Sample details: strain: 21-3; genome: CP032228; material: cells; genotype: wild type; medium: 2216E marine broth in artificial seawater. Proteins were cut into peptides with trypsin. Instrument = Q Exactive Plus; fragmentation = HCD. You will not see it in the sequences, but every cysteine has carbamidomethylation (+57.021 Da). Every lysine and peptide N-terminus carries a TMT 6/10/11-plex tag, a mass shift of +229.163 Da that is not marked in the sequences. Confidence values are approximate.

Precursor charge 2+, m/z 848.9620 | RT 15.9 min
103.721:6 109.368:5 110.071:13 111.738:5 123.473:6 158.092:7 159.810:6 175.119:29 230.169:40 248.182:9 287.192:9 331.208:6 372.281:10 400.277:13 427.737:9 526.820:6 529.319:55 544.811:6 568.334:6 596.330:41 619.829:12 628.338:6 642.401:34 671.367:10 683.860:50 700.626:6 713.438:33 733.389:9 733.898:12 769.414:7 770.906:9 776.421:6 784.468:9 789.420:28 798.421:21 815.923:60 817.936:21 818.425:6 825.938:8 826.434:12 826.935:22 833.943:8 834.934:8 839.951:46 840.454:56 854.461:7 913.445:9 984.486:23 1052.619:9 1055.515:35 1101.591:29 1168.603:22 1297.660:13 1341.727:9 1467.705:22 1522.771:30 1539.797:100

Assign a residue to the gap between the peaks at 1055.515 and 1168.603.
Observed 113.088, residue mass 113.084, matched to leucine or isoleucine (L/I).

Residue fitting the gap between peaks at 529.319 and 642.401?
Measured gap 113.082 versus residue mass 113.084: a match to leucine or isoleucine (L/I).

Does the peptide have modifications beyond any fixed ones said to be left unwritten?
No modifications to list.

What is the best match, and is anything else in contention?
1) GLELAASTEHQVGR, firm, 99%

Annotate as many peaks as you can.
110.071 is H immonium | 158.092 is y1-NH3 | 175.119 is y1 | 230.169 is cleaved tag | 287.192 is b1 | 331.208 is y3 | 372.281 is a2 | 400.277 is b2 | 529.319 is b3 | 596.330 is y5 | 619.829 is b10²⁺ | 642.401 is b4 | 683.860 is b11²⁺ | 713.438 is b5 | 733.389 is b12²⁺ | 784.468 is b6 | 839.951 is p-H2O²⁺ | 840.454 is p-NH3²⁺ | 913.445 is y8 | 984.486 is y9 | 1055.515 is y10 | 1101.591 is b9 | 1168.603 is y11 | 1297.660 is y12